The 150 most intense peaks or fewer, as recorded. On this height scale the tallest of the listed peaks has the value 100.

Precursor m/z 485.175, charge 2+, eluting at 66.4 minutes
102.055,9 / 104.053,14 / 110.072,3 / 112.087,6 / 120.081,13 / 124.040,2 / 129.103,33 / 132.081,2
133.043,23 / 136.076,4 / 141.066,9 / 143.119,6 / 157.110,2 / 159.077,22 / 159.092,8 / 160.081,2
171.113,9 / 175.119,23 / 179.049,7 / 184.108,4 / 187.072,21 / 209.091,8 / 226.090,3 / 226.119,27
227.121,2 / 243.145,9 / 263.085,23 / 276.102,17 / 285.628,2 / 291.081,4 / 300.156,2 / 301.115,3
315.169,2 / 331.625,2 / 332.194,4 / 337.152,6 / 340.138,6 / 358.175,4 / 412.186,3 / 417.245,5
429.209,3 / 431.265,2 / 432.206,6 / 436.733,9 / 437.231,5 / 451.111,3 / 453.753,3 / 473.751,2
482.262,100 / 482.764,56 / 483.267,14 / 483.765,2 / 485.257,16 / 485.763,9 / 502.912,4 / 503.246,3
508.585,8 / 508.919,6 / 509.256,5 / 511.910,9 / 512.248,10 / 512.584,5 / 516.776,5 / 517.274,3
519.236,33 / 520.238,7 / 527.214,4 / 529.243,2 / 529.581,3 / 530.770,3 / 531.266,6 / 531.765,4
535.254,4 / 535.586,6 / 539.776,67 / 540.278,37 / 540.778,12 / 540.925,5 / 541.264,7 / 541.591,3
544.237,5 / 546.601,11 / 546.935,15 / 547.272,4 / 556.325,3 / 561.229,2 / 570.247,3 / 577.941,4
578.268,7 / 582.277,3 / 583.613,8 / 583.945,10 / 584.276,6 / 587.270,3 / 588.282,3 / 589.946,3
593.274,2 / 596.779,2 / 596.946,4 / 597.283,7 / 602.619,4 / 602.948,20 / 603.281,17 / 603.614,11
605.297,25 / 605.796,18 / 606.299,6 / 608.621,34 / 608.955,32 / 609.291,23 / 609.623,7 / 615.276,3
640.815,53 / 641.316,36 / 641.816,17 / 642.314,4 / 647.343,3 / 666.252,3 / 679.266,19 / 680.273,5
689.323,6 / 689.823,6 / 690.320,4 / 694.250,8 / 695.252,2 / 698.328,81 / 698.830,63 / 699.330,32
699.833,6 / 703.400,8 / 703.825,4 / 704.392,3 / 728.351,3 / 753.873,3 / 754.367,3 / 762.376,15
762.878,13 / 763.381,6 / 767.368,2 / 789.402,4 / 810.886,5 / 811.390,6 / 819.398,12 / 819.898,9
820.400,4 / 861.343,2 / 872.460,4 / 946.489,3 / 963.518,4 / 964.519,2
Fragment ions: 179.049 y1, 276.102 y2, 432.206 y3, 519.236 y4, 679.266 y5, 340.138 y5++, 291.081 b2, 451.111 b3, 694.250 b5, 331.625 y5-NH3++, 263.085 a2, 666.252 a5, 112.087 imm. R-NH3, 120.081 imm. F, 133.043 imm. C(cam), 520.238 y4 13C, 680.273 y5 13C, 695.252 b5 13C
Call: C(pyrocam)FC(cam)SRPC(cam) (40%)
Measured neutral mass: 968.335 Da

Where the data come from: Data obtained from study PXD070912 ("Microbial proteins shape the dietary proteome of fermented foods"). Bead-beating lysis in 5% SDS, S-Trap digestion with trypsin, 1 µg peptides on 75 cm PepMap C18 nanoLC, 140 min gradient, Orbitrap Exploris 480 DDA top-15. Experimental condition: material: tempeh; extract: SDS lysate, S-Trap tryptic peptides. Proteolytic enzyme: trypsin. MS instrument: Orbitrap Exploris 480 | fragmentation: HCD.